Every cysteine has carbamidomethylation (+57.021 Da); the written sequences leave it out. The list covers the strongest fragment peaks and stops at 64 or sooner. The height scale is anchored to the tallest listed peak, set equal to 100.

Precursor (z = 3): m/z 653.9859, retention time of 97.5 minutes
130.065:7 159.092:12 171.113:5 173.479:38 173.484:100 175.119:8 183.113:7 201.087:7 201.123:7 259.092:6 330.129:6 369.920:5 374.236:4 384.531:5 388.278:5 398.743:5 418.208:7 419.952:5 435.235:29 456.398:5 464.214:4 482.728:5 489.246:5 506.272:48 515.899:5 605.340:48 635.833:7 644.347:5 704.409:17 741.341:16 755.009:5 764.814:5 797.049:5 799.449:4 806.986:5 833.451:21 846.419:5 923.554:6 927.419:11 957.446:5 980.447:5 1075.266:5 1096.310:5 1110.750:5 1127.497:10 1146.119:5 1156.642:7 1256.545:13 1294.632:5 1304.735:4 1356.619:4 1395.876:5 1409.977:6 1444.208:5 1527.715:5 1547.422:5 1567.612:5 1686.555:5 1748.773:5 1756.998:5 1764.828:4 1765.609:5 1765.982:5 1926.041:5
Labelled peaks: W immonium (159.092), b2 (171.113), y1 (175.119), int. AE (201.087), int. EE (259.092), int. AEE (330.129), y3-NH3 (418.208), y3 (435.235), y4-NH3 (489.246), y4 (506.272), y5 (605.340), y6 (704.409), b8 (741.341), y7 (833.451), b9 (927.419), b10-H2O (980.447), b11 (1127.497), b12 (1256.545)
Proposed peptide: IGDEPTGAWAEEVVAPYR
Posterior probability: 99%
Next best: none found
Modified residues: none | Theoretical neutral mass: 1958.9374 Da | Precursor mass error: -0.8 ppm | Share of listed intensity explained: 43% | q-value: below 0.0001 | Protein: DJ-1/PfpI domain-containing protein (CHLRE_01g004900v5, A0A2K3E4Y8) | Organism: Chlamydomonas reinhardtii | Observed mass: 1958.936 Da

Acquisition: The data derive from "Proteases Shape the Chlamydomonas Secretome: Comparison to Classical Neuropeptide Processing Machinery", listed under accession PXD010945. Organism(s): Chlamydomonas reinhardtii. Sample details: material: soluble secretome of mating gametes; extract: SDS-PAGE gel slice, tryptic digest. Digestion was done with trypsin. Run on Orbitrap Fusion, fragmented with HCD.